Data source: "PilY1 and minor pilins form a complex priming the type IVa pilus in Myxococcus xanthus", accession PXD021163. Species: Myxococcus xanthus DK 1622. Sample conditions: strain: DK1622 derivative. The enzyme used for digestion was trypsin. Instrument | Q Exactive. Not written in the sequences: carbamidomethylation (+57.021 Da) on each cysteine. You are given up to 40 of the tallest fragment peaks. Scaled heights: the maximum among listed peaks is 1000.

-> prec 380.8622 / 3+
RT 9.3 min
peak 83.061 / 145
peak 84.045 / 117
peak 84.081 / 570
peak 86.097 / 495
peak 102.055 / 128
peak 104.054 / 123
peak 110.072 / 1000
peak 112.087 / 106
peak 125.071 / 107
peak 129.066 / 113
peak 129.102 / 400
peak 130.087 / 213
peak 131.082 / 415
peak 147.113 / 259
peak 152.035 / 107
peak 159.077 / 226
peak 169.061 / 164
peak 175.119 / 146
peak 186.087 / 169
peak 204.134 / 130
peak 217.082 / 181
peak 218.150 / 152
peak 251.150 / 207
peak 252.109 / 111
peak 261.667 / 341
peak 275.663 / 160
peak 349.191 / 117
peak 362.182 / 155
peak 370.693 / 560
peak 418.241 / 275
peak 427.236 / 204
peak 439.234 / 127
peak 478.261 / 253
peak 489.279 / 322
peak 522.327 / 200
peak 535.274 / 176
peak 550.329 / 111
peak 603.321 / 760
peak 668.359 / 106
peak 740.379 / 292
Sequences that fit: {"ASELHNAGVSR": "99%"}
Modified residues: none
Formula: C46H77N17O17
Theoretical neutral mass: 1139.5683 Da
Bonds covered: 8 of 10
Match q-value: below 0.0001
Observed mass: 1139.565 Da
Identified fragments: {"y1": 175.119, "y4": 418.241, "y5": 489.279, "y6": 603.321, "y7": 740.379, "y7++": 370.693, "y8++": 427.236, "y10++": 535.274, "b2": 159.077, "y7-NH3++": 362.182, "a2": 131.082, "internal AG": 129.066, "internal NA": 186.087, "internal SE": 217.082, "internal LH": 251.150, "internal HN": 252.109, "immonium E-H2O": 84.045, "immonium L/I": 86.097, "immonium E": 102.055, "immonium H": 110.072, "immonium R-NH3": 112.087}